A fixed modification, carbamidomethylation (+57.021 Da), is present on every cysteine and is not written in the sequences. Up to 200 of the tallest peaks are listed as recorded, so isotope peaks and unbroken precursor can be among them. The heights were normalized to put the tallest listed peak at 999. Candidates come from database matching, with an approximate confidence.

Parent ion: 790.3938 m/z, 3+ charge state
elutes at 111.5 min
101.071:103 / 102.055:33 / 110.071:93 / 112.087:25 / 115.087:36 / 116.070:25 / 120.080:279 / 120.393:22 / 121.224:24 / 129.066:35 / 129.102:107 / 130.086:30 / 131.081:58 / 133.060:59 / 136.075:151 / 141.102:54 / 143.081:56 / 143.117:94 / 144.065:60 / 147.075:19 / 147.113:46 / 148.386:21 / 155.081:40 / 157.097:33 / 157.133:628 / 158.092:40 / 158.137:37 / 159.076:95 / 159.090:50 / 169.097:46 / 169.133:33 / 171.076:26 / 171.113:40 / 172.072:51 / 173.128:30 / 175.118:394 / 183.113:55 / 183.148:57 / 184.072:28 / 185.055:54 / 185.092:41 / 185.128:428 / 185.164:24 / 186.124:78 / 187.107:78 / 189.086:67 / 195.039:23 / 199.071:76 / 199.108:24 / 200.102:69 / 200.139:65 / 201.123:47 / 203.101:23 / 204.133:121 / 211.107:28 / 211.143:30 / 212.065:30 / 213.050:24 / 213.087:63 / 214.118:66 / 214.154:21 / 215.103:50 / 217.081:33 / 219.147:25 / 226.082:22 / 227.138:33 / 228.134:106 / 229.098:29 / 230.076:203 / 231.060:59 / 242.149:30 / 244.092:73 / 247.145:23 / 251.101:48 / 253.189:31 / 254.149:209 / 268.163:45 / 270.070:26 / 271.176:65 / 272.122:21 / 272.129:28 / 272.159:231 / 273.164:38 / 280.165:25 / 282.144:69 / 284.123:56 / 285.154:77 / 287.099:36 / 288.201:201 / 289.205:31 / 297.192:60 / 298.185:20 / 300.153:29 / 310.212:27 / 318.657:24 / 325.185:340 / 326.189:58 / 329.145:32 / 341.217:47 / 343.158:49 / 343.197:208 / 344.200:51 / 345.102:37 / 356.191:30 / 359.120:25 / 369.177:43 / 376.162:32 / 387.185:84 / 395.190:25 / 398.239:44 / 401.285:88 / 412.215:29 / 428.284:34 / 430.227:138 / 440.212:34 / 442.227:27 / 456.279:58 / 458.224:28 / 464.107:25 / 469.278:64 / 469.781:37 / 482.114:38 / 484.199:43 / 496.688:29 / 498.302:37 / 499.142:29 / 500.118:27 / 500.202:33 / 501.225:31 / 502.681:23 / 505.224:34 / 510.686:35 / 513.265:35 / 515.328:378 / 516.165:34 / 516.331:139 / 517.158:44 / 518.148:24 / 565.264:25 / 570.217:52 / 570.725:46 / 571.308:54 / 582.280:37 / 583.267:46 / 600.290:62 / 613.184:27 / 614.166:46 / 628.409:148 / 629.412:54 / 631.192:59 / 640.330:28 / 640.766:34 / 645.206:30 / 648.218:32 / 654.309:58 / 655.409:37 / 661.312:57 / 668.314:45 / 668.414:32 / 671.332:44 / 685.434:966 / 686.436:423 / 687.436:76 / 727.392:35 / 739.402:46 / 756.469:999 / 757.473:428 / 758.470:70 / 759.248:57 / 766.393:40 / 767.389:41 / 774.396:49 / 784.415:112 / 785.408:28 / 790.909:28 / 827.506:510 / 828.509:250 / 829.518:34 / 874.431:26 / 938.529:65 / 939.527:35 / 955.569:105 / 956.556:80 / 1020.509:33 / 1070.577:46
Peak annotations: 101.07 -> imm(Q); 112.09 -> imm(R-NH3); 115.09 -> internal AA-CO; 129.07 -> internal AG; 131.08 -> internal SA-CO; 143.08 -> internal AA; 143.12 -> internal GI-CO; 157.13 -> a2+; 158.09 -> y1-NH3+; 158.14 -> a2+ 13C; 159.08 -> internal SA; 171.11 -> internal GI; 172.07 -> internal NG; 173.13 -> internal IS-CO; 175.12 -> y1+; 183.11 -> internal IS-H2O; 185.13 -> b2+; 186.12 -> internal NV-CO; 200.10 -> internal QA; 200.14 -> internal IN-CO; 201.12 -> internal IS; 214.12 -> internal NV; 228.13 -> internal IN; 230.08 -> internal DN; 231.06 -> internal DD; 242.15 -> internal AGI; 244.09 -> internal DQ; 254.15 -> b3-H2O+; 271.18 -> y2-NH3+; 272.16 -> b3+; 273.16 -> b3+ 13C; 285.15 -> internal GIN; 287.10 -> internal NGD; 288.20 -> y2+; 289.21 -> y2+ 13C; 300.15 -> internal ALD; 325.19 -> b4-H2O+; 326.19 -> b4-H2O+ 13C; 329.15 -> internal DNV; 341.22 -> internal INI; 343.16 -> internal LDN; 343.20 -> b4+; 344.20 -> b4+ 13C; 345.10 -> internal DND; 356.19 -> internal AGIN; 359.12 -> internal DDQ; 387.19 -> internal SALD; 398.24 -> internal GINI; 401.29 -> y3+; 428.28 -> a5+; 442.23 -> internal LDNV; 456.28 -> b5+; 498.30 -> y4-NH3+; 515.33 -> y4+; 516.33 -> y4+ 13C; 571.31 -> b6+; 628.41 -> y5+; 629.41 -> y5+ 13C; 668.31 -> b7-NH3+; 685.43 -> y6+; 686.44 -> y6+ 13C; 687.44 -> y6+ 13C2; 756.47 -> y7+; 757.47 -> y7+ 13C; 758.47 -> y7+ 13C2; 767.39 -> b8-NH3+; 784.42 -> b8+; 827.51 -> y8+; 828.51 -> y8+ 13C; 829.52 -> y8+ 13C2; 938.53 -> y9-NH3+; 939.53 -> y9-NH3+ 13C; 955.57 -> y9+
Putative peptide: AISALDNVNGDNDDQAAGINILR, probability 99%
Formula: C97H161N31O38 | Intensity explained: 67% | Measured neutral mass: 2368.160 Da | Order not shown by the fragments: A1-I2, N7-V8, N9-D14

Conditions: The protein sample was treated with trypsin for digestion. Spectra were acquired by HCD fragmentation; the instrument was Q Exactive.